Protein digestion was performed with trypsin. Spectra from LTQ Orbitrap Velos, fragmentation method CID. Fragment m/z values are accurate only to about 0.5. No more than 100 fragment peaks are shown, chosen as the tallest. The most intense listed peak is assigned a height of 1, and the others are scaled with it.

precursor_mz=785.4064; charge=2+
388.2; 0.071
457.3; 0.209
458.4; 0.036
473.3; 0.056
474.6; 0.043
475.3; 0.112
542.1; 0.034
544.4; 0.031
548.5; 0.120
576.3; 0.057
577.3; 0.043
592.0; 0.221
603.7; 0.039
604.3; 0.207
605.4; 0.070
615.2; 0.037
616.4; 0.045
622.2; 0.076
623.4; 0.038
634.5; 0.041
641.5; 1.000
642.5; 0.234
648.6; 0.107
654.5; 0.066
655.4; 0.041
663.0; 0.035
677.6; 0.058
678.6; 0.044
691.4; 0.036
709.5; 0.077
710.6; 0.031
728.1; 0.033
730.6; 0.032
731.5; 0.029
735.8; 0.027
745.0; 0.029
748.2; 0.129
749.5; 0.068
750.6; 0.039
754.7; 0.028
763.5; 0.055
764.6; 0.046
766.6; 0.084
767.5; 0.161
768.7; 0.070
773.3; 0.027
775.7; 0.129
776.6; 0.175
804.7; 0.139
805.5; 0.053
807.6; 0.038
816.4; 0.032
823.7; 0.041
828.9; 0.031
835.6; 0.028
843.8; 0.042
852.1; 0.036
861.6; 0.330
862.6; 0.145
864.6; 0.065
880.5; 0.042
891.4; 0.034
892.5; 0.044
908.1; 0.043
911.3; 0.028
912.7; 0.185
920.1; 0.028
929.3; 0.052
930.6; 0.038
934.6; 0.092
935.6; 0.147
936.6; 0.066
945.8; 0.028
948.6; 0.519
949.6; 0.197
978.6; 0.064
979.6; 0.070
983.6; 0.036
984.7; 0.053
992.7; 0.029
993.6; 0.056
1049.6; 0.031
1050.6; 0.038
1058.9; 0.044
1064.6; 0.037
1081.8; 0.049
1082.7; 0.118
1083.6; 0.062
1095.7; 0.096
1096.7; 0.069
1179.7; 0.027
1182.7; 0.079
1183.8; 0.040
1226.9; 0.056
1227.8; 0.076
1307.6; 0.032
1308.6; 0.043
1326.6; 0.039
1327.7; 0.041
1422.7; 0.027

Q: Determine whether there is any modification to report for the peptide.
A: Yep: cyclisation to pyroglutamate on the N-terminus.

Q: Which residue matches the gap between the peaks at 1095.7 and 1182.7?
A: Subtraction gives 87.0, which matches the residue mass of serine (S) (87.0).

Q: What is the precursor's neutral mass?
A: The expression (m/z − 1.00728) × 2 evaluates to 1568.798 Da.

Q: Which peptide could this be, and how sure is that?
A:
1. [Gln->pyro-Glu]-QYLSFSGYPAGLKR [secure, 99%]

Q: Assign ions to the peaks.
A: 388.2: b3 | 457.3: b4-H2O | 473.3: y4 | 475.3: b4 | 544.4: y5 | 548.5: y10(2+) | 592.0: y11(2+) | 604.3: b5-H2O | 641.5: y6 | 642.5: y6+i | 648.6: y12(2+) | 691.4: b6-H2O | 709.5: b6 | 710.6: b6+i | 749.5: b7-NH3 | 750.6: b7-NH3+i | 766.6: b7 | 776.6: p-H2O(2+) | 804.7: y7 | 805.5: y7+i | 861.6: y8 | 862.6: y8+i | 930.6: y9-H2O | 948.6: y9 | 949.6: y9+i | 1095.7: y10 | 1096.7: y10+i | 1182.7: y11 | 1183.8: y11+i

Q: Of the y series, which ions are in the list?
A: y4, y5, y6, y7, y8, y9, y10, y11 and y12.

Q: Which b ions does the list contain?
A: b3, b4, b6 and b7.

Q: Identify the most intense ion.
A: At m/z 641.5 the ion is y6, which denotes the last 6 residues (PAGLKR), charge 1+.

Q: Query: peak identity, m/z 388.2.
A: You are looking at b3 at m/z 388.2, which corresponds to the first 3 residues (QYL), charge 1+.